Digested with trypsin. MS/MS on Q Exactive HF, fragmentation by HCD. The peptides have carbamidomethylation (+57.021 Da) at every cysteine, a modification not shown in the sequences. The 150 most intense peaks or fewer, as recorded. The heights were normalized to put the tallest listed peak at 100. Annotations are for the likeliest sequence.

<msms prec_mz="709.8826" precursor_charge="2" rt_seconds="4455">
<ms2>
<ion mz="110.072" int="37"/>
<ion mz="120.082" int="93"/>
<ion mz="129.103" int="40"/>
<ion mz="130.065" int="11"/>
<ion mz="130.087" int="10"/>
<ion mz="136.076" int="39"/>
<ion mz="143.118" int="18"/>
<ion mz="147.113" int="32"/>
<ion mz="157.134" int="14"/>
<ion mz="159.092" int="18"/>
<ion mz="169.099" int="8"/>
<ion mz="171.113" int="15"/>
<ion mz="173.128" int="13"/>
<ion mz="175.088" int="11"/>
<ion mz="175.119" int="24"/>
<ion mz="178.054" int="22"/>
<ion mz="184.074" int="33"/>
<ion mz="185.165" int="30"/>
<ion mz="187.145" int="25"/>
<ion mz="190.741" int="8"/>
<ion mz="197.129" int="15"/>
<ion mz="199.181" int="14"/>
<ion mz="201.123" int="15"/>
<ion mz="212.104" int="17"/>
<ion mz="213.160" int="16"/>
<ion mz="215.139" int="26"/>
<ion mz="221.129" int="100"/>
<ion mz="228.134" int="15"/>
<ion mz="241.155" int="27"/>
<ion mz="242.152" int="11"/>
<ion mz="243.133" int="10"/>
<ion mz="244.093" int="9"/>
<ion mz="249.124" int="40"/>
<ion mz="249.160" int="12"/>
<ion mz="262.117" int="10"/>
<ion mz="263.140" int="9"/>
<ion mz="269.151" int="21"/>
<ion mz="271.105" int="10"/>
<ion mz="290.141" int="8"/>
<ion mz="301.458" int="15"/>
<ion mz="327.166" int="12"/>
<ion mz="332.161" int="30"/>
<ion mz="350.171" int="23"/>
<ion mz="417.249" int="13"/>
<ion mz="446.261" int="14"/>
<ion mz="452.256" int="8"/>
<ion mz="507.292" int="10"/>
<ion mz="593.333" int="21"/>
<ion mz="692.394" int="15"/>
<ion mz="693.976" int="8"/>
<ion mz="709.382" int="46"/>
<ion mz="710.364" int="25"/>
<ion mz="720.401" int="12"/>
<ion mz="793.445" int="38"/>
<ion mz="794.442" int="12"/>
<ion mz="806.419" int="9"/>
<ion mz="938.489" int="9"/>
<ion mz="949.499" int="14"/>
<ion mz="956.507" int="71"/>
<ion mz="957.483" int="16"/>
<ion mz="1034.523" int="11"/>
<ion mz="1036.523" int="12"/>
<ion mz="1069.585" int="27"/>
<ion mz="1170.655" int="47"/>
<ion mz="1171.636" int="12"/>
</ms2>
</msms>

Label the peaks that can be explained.
147.113 = y(1) | 446.261 = y(4) | 593.333 = y(5) | 692.394 = y(6) | 793.445 = y(7) | 956.507 = y(8) | 1069.585 = y(9) | 1170.655 = y(10) | 249.124 = b(2) | 350.171 = b(3) | 129.103 = y(1)-H2O | 130.087 = y(1)-NH3 | 938.489 = y(8)-H2O | 332.161 = b(3)-H2O | 221.129 = a(2) | 143.118 = internal-GL-CO | 171.113 = internal-GL | 173.128 = internal-TV-CO | 187.145 = internal-TL-CO | 197.129 = internal-TL-H2O | 201.123 = internal-TV | 215.139 = internal-TL | 120.082 = immonium F | 136.076 = immonium Y | 794.442 = y(7) 13C

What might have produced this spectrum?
{"TFTLYTVFEGLK": "99%"}

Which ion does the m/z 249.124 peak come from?
m/z 249.124 = b(2); the first 2 residues (TF), charge 1+.